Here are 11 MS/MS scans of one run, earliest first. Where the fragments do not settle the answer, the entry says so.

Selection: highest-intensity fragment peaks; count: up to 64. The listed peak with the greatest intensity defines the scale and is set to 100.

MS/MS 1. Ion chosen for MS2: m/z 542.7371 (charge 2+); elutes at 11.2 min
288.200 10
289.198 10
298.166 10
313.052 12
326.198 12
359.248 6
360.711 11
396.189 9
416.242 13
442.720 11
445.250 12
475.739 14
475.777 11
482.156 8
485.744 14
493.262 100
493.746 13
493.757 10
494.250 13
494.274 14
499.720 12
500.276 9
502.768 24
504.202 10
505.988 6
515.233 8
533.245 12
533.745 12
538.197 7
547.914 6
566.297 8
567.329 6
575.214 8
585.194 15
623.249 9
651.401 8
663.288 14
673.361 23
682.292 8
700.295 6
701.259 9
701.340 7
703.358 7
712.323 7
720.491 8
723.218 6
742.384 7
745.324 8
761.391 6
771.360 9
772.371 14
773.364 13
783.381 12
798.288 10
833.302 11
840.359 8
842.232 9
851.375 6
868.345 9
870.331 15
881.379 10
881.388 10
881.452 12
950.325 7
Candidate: SKSS[+79.9663]DPDLR, less likely; SKS[+79.9663]SDPDLR, less likely; S[+79.9663]KSSDPDLR, less likely
Localization is not certain.
Fragment annotation, assuming the first:
288.200 10 y2
289.198 10 ?
298.166 10 ?
313.052 12 ?
326.198 12 ?
359.248 6 ?
360.711 11 ?
396.189 9 ?
416.242 13 ?
442.720 11 ?
445.250 12 ?
475.739 14 ?
475.777 11 ?
482.156 8 ?
485.744 14 ?
493.262 100 ?
493.746 13 parent-H3PO4++
493.757 10 ?
494.250 13 parent-H3PO4++ iso1
494.274 14 ?
499.720 12 ?
500.276 9 y4
502.768 24 ?
504.202 10 ?
505.988 6 ?
515.233 8 ?
533.245 12 ?
533.745 12 ?
538.197 7 ?
547.914 6 ?
566.297 8 ?
567.329 6 ?
575.214 8 ?
585.194 15 b5
623.249 9 ?
651.401 8 ?
663.288 14 ?
673.361 23 ?
682.292 8 ?
700.295 6 ?
701.259 9 ?
701.340 7 ?
703.358 7 ?
712.323 7 ?
720.491 8 ?
723.218 6 ?
742.384 7 ?
745.324 8 ?
761.391 6 ?
771.360 9 y7-H3PO4
772.371 14 ?
773.364 13 ?
783.381 12 ?
798.288 10 ?
833.302 11 ?
840.359 8 ?
842.232 9 ?
851.375 6 ?
868.345 9 ?
870.331 15 ?
881.379 10 ?
881.388 10 ?
881.452 12 ?
950.325 7 ?

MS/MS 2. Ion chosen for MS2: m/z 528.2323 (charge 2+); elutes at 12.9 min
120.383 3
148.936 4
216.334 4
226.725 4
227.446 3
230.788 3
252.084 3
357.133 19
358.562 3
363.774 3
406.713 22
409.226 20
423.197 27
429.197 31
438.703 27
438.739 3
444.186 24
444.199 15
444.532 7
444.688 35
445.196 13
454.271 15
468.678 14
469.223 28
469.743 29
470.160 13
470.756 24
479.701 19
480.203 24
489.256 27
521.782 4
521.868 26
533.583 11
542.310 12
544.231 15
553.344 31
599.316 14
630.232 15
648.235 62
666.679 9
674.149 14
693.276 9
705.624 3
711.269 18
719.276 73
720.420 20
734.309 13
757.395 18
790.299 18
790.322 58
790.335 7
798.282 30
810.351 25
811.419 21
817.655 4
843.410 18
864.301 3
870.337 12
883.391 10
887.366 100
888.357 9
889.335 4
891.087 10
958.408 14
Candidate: PAPAATY[+79.9663]ER, almost certain
Fragment annotation:
120.383 3 ?
148.936 4 ?
216.334 4 ?
226.725 4 ?
227.446 3 ?
230.788 3 ?
252.084 3 ?
357.133 19 ?
358.562 3 ?
363.774 3 ?
406.713 22 ?
409.226 20 ?
423.197 27 ?
429.197 31 ?
438.703 27 ?
438.739 3 ?
444.186 24 y7++
444.199 15 ?
444.532 7 ?
444.688 35 ?
445.196 13 ?
454.271 15 ?
468.678 14 ?
469.223 28 ?
469.743 29 ?
470.160 13 ?
470.756 24 ?
479.701 19 y8++
480.203 24 ?
489.256 27 ?
521.782 4 ?
521.868 26 ?
533.583 11 ?
542.310 12 ?
544.231 15 ?
553.344 31 ?
599.316 14 ?
630.232 15 y4-H2O
648.235 62 y4
666.679 9 ?
674.149 14 ?
693.276 9 ?
705.624 3 ?
711.269 18 ?
719.276 73 y5
720.420 20 ?
734.309 13 ?
757.395 18 ?
790.299 18 ?
790.322 58 y6
790.335 7 ?
798.282 30 ?
810.351 25 ?
811.419 21 ?
817.655 4 ?
843.410 18 ?
864.301 3 ?
870.337 12 y7-NH3
883.391 10 ?
887.366 100 y7
888.357 9 ?
889.335 4 ?
891.087 10 ?
958.408 14 y8

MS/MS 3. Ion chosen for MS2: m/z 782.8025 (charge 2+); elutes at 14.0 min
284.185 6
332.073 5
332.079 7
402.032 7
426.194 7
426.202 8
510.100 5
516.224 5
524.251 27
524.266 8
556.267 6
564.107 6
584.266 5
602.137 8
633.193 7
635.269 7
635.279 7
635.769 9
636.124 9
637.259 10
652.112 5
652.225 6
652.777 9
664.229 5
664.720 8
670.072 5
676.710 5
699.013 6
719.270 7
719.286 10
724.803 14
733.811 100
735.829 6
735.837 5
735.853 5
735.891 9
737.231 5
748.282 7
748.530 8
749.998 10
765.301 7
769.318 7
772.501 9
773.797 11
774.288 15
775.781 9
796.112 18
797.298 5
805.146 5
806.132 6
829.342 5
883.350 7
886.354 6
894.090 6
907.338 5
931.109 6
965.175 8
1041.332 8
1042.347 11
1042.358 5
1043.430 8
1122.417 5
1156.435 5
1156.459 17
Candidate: AGS[+79.9663]IDGTDEDPHDR, highly likely
Fragment annotation:
284.185 6 ?
332.073 5 ?
332.079 7 ?
402.032 7 ?
426.194 7 ?
426.202 8 b5-H3PO4
510.100 5 ?
516.224 5 ?
524.251 27 y4
524.266 8 ?
556.267 6 ?
564.107 6 ?
584.266 5 b7-H3PO4
602.137 8 ?
633.193 7 ?
635.269 7 y11++
635.279 7 ?
635.769 9 y11++ iso1
636.124 9 ?
637.259 10 ?
652.112 5 ?
652.225 6 ?
652.777 9 ?
664.229 5 b7-H2O
664.720 8 ?
670.072 5 ?
676.710 5 ?
699.013 6 ?
719.270 7 ?
719.286 10 ?
724.803 14 ?
733.811 100 parent-H3PO4++
735.829 6 ?
735.837 5 ?
735.853 5 ?
735.891 9 ?
737.231 5 ?
748.282 7 ?
748.530 8 ?
749.998 10 ?
765.301 7 ?
769.318 7 ?
772.501 9 ?
773.797 11 parent-H2O++
774.288 15 parent-NH3++
775.781 9 ?
796.112 18 ?
797.298 5 ?
805.146 5 ?
806.132 6 ?
829.342 5 ?
883.350 7 y7
886.354 6 ?
894.090 6 ?
907.338 5 ?
931.109 6 ?
965.175 8 ?
1041.332 8 b10
1042.347 11 ?
1042.358 5 ?
1043.430 8 ?
1122.417 5 ?
1156.435 5 ?
1156.459 17 y10

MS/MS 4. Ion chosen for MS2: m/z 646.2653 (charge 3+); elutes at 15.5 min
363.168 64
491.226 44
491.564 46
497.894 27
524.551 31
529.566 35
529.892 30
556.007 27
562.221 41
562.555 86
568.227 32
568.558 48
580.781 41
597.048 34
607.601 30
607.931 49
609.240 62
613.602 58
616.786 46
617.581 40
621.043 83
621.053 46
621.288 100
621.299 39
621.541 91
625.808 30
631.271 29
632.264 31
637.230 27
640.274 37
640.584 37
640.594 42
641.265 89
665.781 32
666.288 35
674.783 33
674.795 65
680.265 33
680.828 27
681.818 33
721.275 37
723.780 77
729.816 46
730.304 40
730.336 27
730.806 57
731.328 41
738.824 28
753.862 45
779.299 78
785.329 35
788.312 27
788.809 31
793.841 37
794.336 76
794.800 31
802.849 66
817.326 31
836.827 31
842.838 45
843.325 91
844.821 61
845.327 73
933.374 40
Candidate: SFQQSS[+79.9663]LSRDS[+79.9663]QGHGR, less likely; SFQQSSLS[+79.9663]RDS[+79.9663]QGHGR, less likely; SFQQSS[+79.9663]LS[+79.9663]RDSQGHGR, less likely
Localization is not certain.
Fragment annotation, assuming the first:
363.168 64 b3
491.226 44 b4
491.564 46 ?
497.894 27 ?
524.551 31 ?
529.566 35 ?
529.892 30 ?
556.007 27 ?
562.221 41 ?
562.555 86 ?
568.227 32 y14+++
568.558 48 y14+++ iso1
580.781 41 ?
597.048 34 ?
607.601 30 ?
607.931 49 ?
609.240 62 ?
613.602 58 parent-H3PO4+++
616.786 46 ?
617.581 40 ?
621.043 83 ?
621.053 46 ?
621.288 100 ?
621.299 39 ?
621.541 91 ?
625.808 30 ?
631.271 29 y11-H3PO4++
632.264 31 ?
637.230 27 ?
640.274 37 ?
640.584 37 parent-NH3+++
640.594 42 ?
641.265 89 ?
665.781 32 ?
666.288 35 ?
674.783 33 ?
674.795 65 y12-H3PO4++
680.265 33 y11++
680.828 27 ?
681.818 33 ?
721.275 37 y6
723.780 77 y12++
729.816 46 ?
730.304 40 ?
730.336 27 ?
730.806 57 ?
731.328 41 ?
738.824 28 y13-H3PO4++
753.862 45 ?
779.299 78 y13-NH3++
785.329 35 ?
788.312 27 ?
788.809 31 ?
793.841 37 ?
794.336 76 ?
794.800 31 ?
802.849 66 y14-H3PO4++
817.326 31 ?
836.827 31 ?
842.838 45 y14-H2O++
843.325 91 y14-NH3++
844.821 61 ?
845.327 73 ?
933.374 40 ?

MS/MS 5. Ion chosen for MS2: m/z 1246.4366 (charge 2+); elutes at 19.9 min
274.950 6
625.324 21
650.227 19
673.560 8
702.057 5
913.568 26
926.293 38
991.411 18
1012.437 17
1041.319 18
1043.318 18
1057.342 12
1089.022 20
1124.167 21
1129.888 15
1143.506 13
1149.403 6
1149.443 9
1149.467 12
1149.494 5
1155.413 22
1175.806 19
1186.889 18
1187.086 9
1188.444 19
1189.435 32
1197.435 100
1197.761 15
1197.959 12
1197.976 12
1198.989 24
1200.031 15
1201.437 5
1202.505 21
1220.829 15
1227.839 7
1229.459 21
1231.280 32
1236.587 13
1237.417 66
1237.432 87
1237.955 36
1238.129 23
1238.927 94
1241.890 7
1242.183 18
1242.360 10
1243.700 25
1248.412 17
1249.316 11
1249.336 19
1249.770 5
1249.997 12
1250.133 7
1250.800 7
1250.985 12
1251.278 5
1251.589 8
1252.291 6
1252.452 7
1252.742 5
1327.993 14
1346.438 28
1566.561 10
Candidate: EDRENS[+79.9663]DDT[+79.9663]EEEEEEVSYK, about even; EDRENS[+79.9663]DDTEEEEEEVSY[+79.9663]K, less likely
Localization is not certain.
Fragment annotation, assuming the first:
274.950 6 ?
625.324 21 y5
650.227 19 ?
673.560 8 ?
702.057 5 ?
913.568 26 ?
926.293 38 b7
991.411 18 ?
1012.437 17 y8
1041.319 18 b8
1043.318 18 ?
1057.342 12 ?
1089.022 20 ?
1124.167 21 ?
1129.888 15 ?
1143.506 13 ?
1149.403 6 ?
1149.443 9 ?
1149.467 12 ?
1149.494 5 ?
1155.413 22 ?
1175.806 19 ?
1186.889 18 ?
1187.086 9 ?
1188.444 19 ?
1189.435 32 ?
1197.435 100 parent-H3PO4++
1197.761 15 ?
1197.959 12 ?
1197.976 12 ?
1198.989 24 ?
1200.031 15 ?
1201.437 5 ?
1202.505 21 ?
1220.829 15 ?
1227.839 7 ?
1229.459 21 ?
1231.280 32 ?
1236.587 13 ?
1237.417 66 ?
1237.432 87 parent-H2O++
1237.955 36 ?
1238.129 23 ?
1238.927 94 ?
1241.890 7 ?
1242.183 18 ?
1242.360 10 ?
1243.700 25 ?
1248.412 17 ?
1249.316 11 ?
1249.336 19 ?
1249.770 5 ?
1249.997 12 ?
1250.133 7 ?
1250.800 7 ?
1250.985 12 ?
1251.278 5 ?
1251.589 8 ?
1252.291 6 ?
1252.452 7 ?
1252.742 5 ?
1327.993 14 ?
1346.438 28 ?
1566.561 10 y12

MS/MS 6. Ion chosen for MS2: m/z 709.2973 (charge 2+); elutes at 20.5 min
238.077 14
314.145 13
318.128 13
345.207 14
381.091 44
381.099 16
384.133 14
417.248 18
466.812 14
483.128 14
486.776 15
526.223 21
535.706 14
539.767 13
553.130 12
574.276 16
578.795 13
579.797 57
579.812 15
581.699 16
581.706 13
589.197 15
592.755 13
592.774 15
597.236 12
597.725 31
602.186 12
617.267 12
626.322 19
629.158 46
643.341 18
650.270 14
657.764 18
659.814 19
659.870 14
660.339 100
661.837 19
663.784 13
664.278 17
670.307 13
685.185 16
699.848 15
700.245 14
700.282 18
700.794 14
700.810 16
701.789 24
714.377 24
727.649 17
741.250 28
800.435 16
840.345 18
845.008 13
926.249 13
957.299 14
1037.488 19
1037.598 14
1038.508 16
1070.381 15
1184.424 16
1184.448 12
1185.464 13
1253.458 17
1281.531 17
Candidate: HY[+79.9663]SC[+57.0215]ISELNSK, highly likely
Fragment annotation:
238.077 14 ?
314.145 13 ?
318.128 13 ?
345.207 14 ?
381.091 44 ?
381.099 16 b2
384.133 14 ?
417.248 18 ?
466.812 14 ?
483.128 14 ?
486.776 15 ?
526.223 21 ?
535.706 14 b8++
539.767 13 ?
553.130 12 ?
574.276 16 ?
578.795 13 ?
579.797 57 ?
579.812 15 ?
581.699 16 ?
581.706 13 ?
589.197 15 ?
592.755 13 ?
592.774 15 ?
597.236 12 ?
597.725 31 ?
602.186 12 ?
617.267 12 ?
626.322 19 ?
629.158 46 ?
643.341 18 ?
650.270 14 ?
657.764 18 ?
659.814 19 ?
659.870 14 ?
660.339 100 ?
661.837 19 ?
663.784 13 ?
664.278 17 ?
670.307 13 ?
685.185 16 ?
699.848 15 ?
700.245 14 ?
700.282 18 parent-H2O++
700.794 14 parent-NH3++
700.810 16 ?
701.789 24 ?
714.377 24 ?
727.649 17 ?
741.250 28 b5
800.435 16 ?
840.345 18 ?
845.008 13 ?
926.249 13 ?
957.299 14 b7
1037.488 19 y9
1037.598 14 ?
1038.508 16 ?
1070.381 15 b8
1184.424 16 ?
1184.448 12 b9
1185.464 13 ?
1253.458 17 b10-H2O
1281.531 17 ?

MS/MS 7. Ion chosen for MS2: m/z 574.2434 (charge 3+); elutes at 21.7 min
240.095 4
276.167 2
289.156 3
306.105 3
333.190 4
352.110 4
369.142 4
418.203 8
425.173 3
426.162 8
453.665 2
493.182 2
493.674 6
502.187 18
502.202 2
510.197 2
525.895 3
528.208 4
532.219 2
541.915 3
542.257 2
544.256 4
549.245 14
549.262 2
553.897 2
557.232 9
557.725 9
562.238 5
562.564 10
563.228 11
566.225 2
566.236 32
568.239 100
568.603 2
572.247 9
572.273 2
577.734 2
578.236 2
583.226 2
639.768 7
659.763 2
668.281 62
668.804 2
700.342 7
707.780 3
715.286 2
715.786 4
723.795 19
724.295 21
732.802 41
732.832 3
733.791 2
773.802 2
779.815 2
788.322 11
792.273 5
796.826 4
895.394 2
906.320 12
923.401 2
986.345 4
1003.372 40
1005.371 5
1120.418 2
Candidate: QQEGFKPNY[+79.9663]MENR, almost certain
Fragment annotation:
240.095 4 b2-NH3
276.167 2 ?
289.156 3 y2
306.105 3 ?
333.190 4 int. GFK
352.110 4 ?
369.142 4 b3-NH3
418.203 8 y3
425.173 3 b4-H2O
426.162 8 b4-NH3
453.665 2 y6++
493.182 2 y7-H2O++
493.674 6 y7-NH3++
502.187 18 y7++
502.202 2 ?
510.197 2 ?
525.895 3 ?
528.208 4 ?
532.219 2 y4-NH3
541.915 3 ?
542.257 2 ?
544.256 4 ?
549.245 14 y4
549.262 2 ?
553.897 2 ?
557.232 9 y8-H2O++
557.725 9 y8-NH3++
562.238 5 ?
562.564 10 ?
563.228 11 ?
566.225 2 ?
566.236 32 y8++
568.239 100 parent-H2O+++
568.603 2 ?
572.247 9 b5-H2O
572.273 2 ?
577.734 2 b9-H2O++
578.236 2 b9-NH3++
583.226 2 int. KPNY[+79.9663]
639.768 7 y9++
659.763 2 y10-NH3++
668.281 62 y10++
668.804 2 ?
700.342 7 b6-H2O
707.780 3 b11-H2O++
715.286 2 ?
715.786 4 ?
723.795 19 y11-H2O++
724.295 21 y11-NH3++
732.802 41 y11++
732.832 3 ?
733.791 2 ?
773.802 2 b12++
779.815 2 ?
788.322 11 y12-NH3++
792.273 5 y5
796.826 4 y12++
895.394 2 ?
906.320 12 y6
923.401 2 ?
986.345 4 y7-NH3
1003.372 40 y7
1005.371 5 ?
1120.418 2 ?

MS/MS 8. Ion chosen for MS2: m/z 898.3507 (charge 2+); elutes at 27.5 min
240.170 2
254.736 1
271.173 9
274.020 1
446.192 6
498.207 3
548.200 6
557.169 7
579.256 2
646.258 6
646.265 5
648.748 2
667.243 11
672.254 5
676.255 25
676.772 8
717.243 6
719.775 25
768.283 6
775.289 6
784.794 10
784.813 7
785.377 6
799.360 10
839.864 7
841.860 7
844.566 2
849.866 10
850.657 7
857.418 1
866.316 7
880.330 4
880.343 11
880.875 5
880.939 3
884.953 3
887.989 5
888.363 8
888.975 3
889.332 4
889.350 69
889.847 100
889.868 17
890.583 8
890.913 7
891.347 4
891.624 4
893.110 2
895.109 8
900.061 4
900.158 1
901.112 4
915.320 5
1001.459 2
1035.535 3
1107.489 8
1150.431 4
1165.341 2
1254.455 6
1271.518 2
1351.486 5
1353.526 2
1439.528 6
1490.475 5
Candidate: EVESPY[+79.9663]EVHDY[+79.9663]IR, highly likely
Fragment annotation:
240.170 2 ?
254.736 1 ?
271.173 9 y2-NH3
274.020 1 ?
446.192 6 ?
498.207 3 ?
548.200 6 ?
557.169 7 ?
579.256 2 ?
646.258 6 y4
646.265 5 ?
648.748 2 ?
667.243 11 y9-H2O++
672.254 5 ?
676.255 25 y9++
676.772 8 ?
717.243 6 ?
719.775 25 y10++
768.283 6 ?
775.289 6 y11-H2O++
784.794 10 ?
784.813 7 ?
785.377 6 ?
799.360 10 ?
839.864 7 ?
841.860 7 ?
844.566 2 ?
849.866 10 ?
850.657 7 ?
857.418 1 ?
866.316 7 ?
880.330 4 ?
880.343 11 ?
880.875 5 ?
880.939 3 ?
884.953 3 ?
887.989 5 ?
888.363 8 ?
888.975 3 ?
889.332 4 ?
889.350 69 parent-H2O++
889.847 100 parent-NH3++
889.868 17 ?
890.583 8 ?
890.913 7 ?
891.347 4 ?
891.624 4 ?
893.110 2 ?
895.109 8 ?
900.061 4 ?
900.158 1 ?
901.112 4 ?
915.320 5 ?
1001.459 2 ?
1035.535 3 ?
1107.489 8 ?
1150.431 4 b9
1165.341 2 ?
1254.455 6 y8
1271.518 2 ?
1351.486 5 y9
1353.526 2 ?
1439.528 6 ?
1490.475 5 b11-H2O

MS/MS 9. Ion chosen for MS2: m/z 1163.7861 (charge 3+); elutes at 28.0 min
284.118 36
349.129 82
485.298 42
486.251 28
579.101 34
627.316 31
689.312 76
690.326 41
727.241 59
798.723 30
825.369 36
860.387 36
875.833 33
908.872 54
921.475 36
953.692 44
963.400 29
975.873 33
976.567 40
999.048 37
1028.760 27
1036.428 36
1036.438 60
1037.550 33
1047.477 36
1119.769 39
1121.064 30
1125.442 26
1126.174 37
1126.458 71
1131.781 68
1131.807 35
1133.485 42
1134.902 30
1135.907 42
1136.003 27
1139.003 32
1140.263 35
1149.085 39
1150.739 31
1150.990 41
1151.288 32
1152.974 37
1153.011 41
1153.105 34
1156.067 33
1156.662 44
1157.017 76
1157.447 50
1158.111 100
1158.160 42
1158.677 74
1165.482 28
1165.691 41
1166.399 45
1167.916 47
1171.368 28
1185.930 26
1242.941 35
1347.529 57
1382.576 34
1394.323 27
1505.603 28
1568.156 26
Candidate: TPSLSS[+79.9663]SGSSDGGTRPSSSQQGFGDDEAC[+57.0215]SMDTN, less likely; TPSLSSS[+79.9663]GSSDGGTRPSSSQQGFGDDEAC[+57.0215]SMDTN, less likely; T[+79.9663]PSLSSSGSSDGGTRPSSSQQGFGDDEAC[+57.0215]SMDTN, less likely; TPSLSSSGS[+79.9663]SDGGTRPSSSQQGFGDDEAC[+57.0215]SMDTN, less likely
Localization is not certain.
Fragment annotation, assuming the first:
284.118 36 ?
349.129 82 y3
485.298 42 ?
486.251 28 b5
579.101 34 ?
627.316 31 ?
689.312 76 ?
690.326 41 ?
727.241 59 y6
798.723 30 ?
825.369 36 ?
860.387 36 ?
875.833 33 ?
908.872 54 ?
921.475 36 ?
953.692 44 ?
963.400 29 b20-H2O++
975.873 33 ?
976.567 40 ?
999.048 37 ?
1028.760 27 ?
1036.428 36 b21++
1036.438 60 ?
1037.550 33 ?
1047.477 36 ?
1119.769 39 ?
1121.064 30 ?
1125.442 26 ?
1126.174 37 ?
1126.458 71 ?
1131.781 68 ?
1131.807 35 ?
1133.485 42 ?
1134.902 30 ?
1135.907 42 ?
1136.003 27 ?
1139.003 32 ?
1140.263 35 ?
1149.085 39 ?
1150.739 31 ?
1150.990 41 ?
1151.288 32 ?
1152.974 37 ?
1153.011 41 ?
1153.105 34 ?
1156.067 33 ?
1156.662 44 ?
1157.017 76 ?
1157.447 50 ?
1158.111 100 parent-NH3+++
1158.160 42 ?
1158.677 74 ?
1165.482 28 ?
1165.691 41 ?
1166.399 45 ?
1167.916 47 ?
1171.368 28 ?
1185.930 26 ?
1242.941 35 ?
1347.529 57 ?
1382.576 34 ?
1394.323 27 ?
1505.603 28 b30++
1568.156 26 ?

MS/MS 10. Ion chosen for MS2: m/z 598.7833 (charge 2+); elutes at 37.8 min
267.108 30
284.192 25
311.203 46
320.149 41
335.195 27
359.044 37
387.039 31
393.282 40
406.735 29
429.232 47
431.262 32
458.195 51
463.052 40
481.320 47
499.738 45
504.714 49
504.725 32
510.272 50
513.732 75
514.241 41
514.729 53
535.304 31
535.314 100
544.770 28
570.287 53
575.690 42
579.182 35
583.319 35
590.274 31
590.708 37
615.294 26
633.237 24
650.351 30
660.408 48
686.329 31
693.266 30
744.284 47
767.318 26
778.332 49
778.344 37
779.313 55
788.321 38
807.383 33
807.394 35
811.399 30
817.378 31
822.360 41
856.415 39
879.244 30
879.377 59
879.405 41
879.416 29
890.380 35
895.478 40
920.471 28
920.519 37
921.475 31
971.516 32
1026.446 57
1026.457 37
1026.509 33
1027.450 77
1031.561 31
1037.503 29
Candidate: GLFTY[+79.9663]SLSTK, highly likely
Fragment annotation:
267.108 30 ?
284.192 25 ?
311.203 46 ?
320.149 41 ?
335.195 27 y3
359.044 37 ?
387.039 31 ?
393.282 40 ?
406.735 29 ?
429.232 47 ?
431.262 32 ?
458.195 51 ?
463.052 40 ?
481.320 47 ?
499.738 45 ?
504.714 49 ?
504.725 32 y8-H2O++
510.272 50 ?
513.732 75 y8++
514.241 41 ?
514.729 53 ?
535.304 31 y5
535.314 100 ?
544.770 28 ?
570.287 53 ?
575.690 42 ?
579.182 35 ?
583.319 35 ?
590.274 31 parent-NH3++
590.708 37 ?
615.294 26 ?
633.237 24 ?
650.351 30 ?
660.408 48 ?
686.329 31 ?
693.266 30 ?
744.284 47 ?
767.318 26 ?
778.332 49 ?
778.344 37 y6
779.313 55 ?
788.321 38 ?
807.383 33 ?
807.394 35 ?
811.399 30 ?
817.378 31 ?
822.360 41 ?
856.415 39 ?
879.244 30 ?
879.377 59 y7
879.405 41 ?
879.416 29 ?
890.380 35 ?
895.478 40 ?
920.471 28 ?
920.519 37 ?
921.475 31 ?
971.516 32 ?
1026.446 57 ?
1026.457 37 y8
1026.509 33 ?
1027.450 77 ?
1031.561 31 ?
1037.503 29 ?

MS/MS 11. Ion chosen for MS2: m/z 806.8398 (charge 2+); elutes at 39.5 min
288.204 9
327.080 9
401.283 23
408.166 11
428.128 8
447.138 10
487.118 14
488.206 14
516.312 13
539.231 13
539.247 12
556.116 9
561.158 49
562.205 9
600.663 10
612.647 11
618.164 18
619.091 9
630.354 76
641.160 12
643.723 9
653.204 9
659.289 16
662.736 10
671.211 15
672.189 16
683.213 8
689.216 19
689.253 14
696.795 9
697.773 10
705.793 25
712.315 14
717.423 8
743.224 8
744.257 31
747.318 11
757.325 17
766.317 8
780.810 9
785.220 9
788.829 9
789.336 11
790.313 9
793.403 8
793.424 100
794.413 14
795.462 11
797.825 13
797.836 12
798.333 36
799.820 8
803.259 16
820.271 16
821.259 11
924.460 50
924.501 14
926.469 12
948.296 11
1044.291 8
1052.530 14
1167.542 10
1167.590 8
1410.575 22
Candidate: TTY[+79.9663]DQMYNDLLR, almost certain
Fragment annotation:
288.204 9 y2
327.080 9 ?
401.283 23 y3
408.166 11 ?
428.128 8 b3-H2O
447.138 10 ?
487.118 14 int. Y[+79.9663]DQ
488.206 14 ?
516.312 13 y4
539.231 13 ?
539.247 12 ?
556.116 9 ?
561.158 49 b4
562.205 9 ?
600.663 10 ?
612.647 11 ?
618.164 18 int. Y[+79.9663]DQM
619.091 9 ?
630.354 76 y5
641.160 12 ?
643.723 9 ?
653.204 9 ?
659.289 16 ?
662.736 10 ?
671.211 15 b5-H2O
672.189 16 b5-NH3
683.213 8 ?
689.216 19 b5
689.253 14 ?
696.795 9 y10-H2O++
697.773 10 ?
705.793 25 y10++
712.315 14 ?
717.423 8 ?
743.224 8 ?
744.257 31 ?
747.318 11 y11-H2O++
757.325 17 ?
766.317 8 ?
780.810 9 ?
785.220 9 ?
788.829 9 ?
789.336 11 ?
790.313 9 ?
793.403 8 ?
793.424 100 y6
794.413 14 ?
795.462 11 ?
797.825 13 ?
797.836 12 parent-H2O++
798.333 36 parent-NH3++
799.820 8 ?
803.259 16 ?
820.271 16 b6
821.259 11 ?
924.460 50 y7
924.501 14 ?
926.469 12 ?
948.296 11 ?
1044.291 8 ?
1052.530 14 y8
1167.542 10 y9
1167.590 8 ?
1410.575 22 y10

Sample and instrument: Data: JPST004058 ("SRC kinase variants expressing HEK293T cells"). The biological source of the sample is Homo sapiens. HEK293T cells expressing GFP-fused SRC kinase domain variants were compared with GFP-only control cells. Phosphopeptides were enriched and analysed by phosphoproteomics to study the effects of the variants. Digestion: trypsin.